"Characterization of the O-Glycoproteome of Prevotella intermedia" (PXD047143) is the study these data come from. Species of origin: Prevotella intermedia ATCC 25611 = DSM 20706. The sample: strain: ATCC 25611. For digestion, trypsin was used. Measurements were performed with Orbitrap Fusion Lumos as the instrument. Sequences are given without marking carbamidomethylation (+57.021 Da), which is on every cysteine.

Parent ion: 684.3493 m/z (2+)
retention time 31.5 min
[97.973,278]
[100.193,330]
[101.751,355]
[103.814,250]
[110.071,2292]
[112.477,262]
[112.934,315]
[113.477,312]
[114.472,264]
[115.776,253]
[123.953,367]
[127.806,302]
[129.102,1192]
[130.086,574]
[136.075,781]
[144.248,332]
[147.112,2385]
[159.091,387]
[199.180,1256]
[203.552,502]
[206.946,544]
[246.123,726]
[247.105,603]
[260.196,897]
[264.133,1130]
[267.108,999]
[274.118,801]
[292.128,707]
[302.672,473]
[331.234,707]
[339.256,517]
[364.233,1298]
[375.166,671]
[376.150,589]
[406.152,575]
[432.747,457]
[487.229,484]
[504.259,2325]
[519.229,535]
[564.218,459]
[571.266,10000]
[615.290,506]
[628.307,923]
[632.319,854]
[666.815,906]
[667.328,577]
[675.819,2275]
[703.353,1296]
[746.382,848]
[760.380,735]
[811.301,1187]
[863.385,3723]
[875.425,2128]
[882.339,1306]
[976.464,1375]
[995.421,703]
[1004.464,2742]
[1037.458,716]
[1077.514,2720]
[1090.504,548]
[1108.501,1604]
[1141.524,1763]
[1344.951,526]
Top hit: LIHEENWDAIK
P(correct): 0.99
Modified residues: none
Molecular formula: C62H94N16O19
Calculated monoisotopic mass: 1366.6881 Da
Error: -3.0 ppm
Cleavages seen: 7 of 10
Measured neutral mass: 1366.684 Da
Order taken from the database: N6-D8
Fragment annotation:
571.27	y9 2+
1004.46	y8
147.11	y1
110.07	Imm-H
875.43	y7
1141.52	y9
1108.50	b9
364.23	b3
199.18	a2
129.10	y1-H2O
267.11	int. HE
260.20	y2
746.38	y6
1037.46	b8
331.23	y3
130.09	y1-NH3
159.09	Imm-W
Another precursor seems to contribute: QYTICAQPMTR, 2+, precursor 684.82. Ions: b2 292.13, y4 504.26, y5 632.32, y6 703.35, y7 863.39, y8 976.46, y9 1077.51